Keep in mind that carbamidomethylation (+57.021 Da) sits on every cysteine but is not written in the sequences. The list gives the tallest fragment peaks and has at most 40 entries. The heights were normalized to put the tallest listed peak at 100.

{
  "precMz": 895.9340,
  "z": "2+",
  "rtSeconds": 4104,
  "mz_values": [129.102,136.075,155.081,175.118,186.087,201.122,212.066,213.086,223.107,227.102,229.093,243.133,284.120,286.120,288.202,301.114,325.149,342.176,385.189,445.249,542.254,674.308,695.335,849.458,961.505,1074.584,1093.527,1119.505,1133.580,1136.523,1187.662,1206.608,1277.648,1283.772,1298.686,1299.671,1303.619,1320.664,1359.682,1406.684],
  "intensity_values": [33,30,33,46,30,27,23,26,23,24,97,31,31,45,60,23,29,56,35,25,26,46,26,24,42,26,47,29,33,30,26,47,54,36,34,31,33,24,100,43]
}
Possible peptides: no peptide assigned
Observed mass: 1789.853 Da

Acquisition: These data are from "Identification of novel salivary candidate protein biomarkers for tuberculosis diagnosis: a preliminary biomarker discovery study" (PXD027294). Organism: Homo sapiens. Experimental condition: material: saliva. Proteins were digested with trypsin. Spectra from Q Exactive, fragmentation method HCD.